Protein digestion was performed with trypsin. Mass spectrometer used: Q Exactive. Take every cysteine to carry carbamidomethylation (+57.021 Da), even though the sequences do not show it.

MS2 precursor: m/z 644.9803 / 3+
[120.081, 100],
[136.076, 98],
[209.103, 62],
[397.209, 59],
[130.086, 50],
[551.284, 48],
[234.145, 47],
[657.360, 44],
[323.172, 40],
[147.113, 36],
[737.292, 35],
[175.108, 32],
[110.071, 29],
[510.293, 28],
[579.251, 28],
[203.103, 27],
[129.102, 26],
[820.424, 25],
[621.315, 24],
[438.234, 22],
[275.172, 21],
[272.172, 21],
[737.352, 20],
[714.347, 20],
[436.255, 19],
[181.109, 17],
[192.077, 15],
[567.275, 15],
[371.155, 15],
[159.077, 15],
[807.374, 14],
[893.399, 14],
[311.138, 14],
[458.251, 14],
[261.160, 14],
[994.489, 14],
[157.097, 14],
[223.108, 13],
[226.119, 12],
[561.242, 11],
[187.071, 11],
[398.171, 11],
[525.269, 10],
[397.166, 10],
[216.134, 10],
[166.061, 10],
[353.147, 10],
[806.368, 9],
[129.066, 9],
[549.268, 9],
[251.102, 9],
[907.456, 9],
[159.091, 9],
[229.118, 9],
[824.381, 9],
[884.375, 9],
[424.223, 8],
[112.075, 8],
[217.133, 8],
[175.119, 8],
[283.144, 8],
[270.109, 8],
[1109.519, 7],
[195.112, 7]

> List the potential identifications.
1. TTPPQLDADSSYFLYSK (0.99)

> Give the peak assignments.
* 147.11 = y1
* 234.15 = y2
* 510.29 = y4
* 657.36 = y5
* 820.42 = y6
* 907.46 = y7
* 994.49 = y8
* 1109.52 = y9
* 203.10 = b2
* 397.21 = b4
* 525.27 = b5
* 129.10 = y1-H2O
* 130.09 = y1-NH3
* 216.13 = y2-H2O
* 175.11 = a2
* 159.08 = int. DA-CO
* 187.07 = int. DA
* 195.11 = int. PP
* 223.11 = int. SY-CO
* 226.12 = int. PQ
* 229.12 = int. LD
* 251.10 = int. SY
* 261.16 = int. FL
* 283.14 = int. YF-CO
* 311.14 = int. YF
* 323.17 = int. PPQ
* 398.17 = int. SYF
* 424.22 = int. YFL
* 436.26 = int. PPQL
* 551.28 = int. PPQLD
* 120.08 = imm F
* 136.08 = imm Y

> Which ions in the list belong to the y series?
y1, y2, y4, y5, y6, y7, y8 and y9.

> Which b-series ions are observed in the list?
b2, b4 and b5.